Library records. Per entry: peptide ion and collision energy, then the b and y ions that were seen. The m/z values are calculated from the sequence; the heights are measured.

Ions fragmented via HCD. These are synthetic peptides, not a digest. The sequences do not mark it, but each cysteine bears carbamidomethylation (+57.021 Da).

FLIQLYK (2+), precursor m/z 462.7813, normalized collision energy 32
147.1128,0.16 "y(1)"
261.1598,0.32 "b(2)"
310.1761,0.34 "y(2)"
332.7050,0.02 "y(5)++"
374.2438,0.02 "b(3)"
423.2602,0.33 "y(3)"
502.3024,0.02 "b(4)"
551.3188,0.22 "y(4)"
664.4028,1.00 "y(5)"
777.4869,0.29 "y(6)"

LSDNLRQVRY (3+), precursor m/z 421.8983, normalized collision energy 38
182.0812,0.05 "y(1)"
201.1234,0.03 "b(2)"
338.1823,0.09 "y(2)"
361.2088,0.02 "y(5)++"
417.7509,0.04 "y(6)++"
430.1932,0.02 "b(4)"
437.2507,0.07 "y(3)"
474.7723,0.49 "y(7)++"
532.2858,0.19 "y(8)++"
565.3093,0.20 "y(4)"
575.8018,1.00 "y(9)++"
721.4104,0.01 "y(5)"

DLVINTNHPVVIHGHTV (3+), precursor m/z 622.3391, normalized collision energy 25
110.0706,0.01 "immonium H"
118.0863,0.02 "y(1)"
219.1339,0.02 "y(2)"
229.1183,0.47 "b(2)"
275.6403,0.01 "y(5)++"
328.1867,0.30 "b(3)"
356.1928,0.02 "y(3)"
413.2143,0.02 "y(4)"
441.2708,0.03 "b(4)"
479.7771,0.02 "y(9)++"
548.3065,0.02 "y(10)++"
550.2732,0.03 "y(5)"
552.2958,0.01 "b(10)++"
555.3137,0.01 "b(5)"
605.3280,0.04 "y(11)++"
655.8518,0.09 "y(12)++"
656.3614,0.06 "b(6)"
663.3573,0.02 "y(6)"
712.8733,0.51 "y(13)++"
762.4257,0.02 "y(7)"
769.4153,1.00 "y(14)++"
770.4043,0.15 "b(7)"
818.9495,0.57 "y(15)++"
823.9417,0.01 "b(15)++"
874.4656,0.03 "b(16)++"
875.4916,0.03 "y(16)++"
958.5469,0.07 "y(9)"
1095.6058,0.01 "y(10)"